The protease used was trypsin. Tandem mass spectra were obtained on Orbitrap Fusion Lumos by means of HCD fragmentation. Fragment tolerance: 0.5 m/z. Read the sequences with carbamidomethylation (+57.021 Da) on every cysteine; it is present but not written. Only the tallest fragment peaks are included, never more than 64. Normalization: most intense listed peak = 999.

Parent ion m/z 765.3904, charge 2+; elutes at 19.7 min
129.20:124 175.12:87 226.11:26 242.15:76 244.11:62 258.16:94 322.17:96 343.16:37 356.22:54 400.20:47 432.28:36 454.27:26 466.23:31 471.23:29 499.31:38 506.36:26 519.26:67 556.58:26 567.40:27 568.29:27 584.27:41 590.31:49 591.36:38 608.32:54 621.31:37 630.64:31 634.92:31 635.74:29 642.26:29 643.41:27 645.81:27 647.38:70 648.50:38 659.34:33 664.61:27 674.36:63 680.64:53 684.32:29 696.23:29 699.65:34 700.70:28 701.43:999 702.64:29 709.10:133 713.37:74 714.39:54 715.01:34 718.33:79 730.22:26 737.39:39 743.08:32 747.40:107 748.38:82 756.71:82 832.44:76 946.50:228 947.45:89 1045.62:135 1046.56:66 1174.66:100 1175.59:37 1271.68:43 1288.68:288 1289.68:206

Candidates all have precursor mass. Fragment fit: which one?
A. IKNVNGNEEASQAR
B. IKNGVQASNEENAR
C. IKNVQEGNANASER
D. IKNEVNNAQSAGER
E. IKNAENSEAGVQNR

Select D (IKNEVNNAQSAGER).

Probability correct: 99%
Labelled peaks: 175.12 (y1); 242.15 (b2); 343.16 (y3-H2O); 356.22 (b3); 432.28 (y4); 519.26 (y5); 567.40 (b5-NH3); 584.27 (b5); 647.38 (y6); 648.50 (y6 M+1); 701.43 (y7-NH3); 709.10 (y13 2+); 718.33 (y7); 756.71 (precursor-H2O 2+); 832.44 (y8); 946.50 (y9); 947.45 (y9 M+1); 1045.62 (y10); 1046.56 (y10 M+1); 1174.66 (y11); 1175.59 (y11 M+1); 1271.68 (y12-NH3); 1288.68 (y12); 1289.68 (y12 M+1)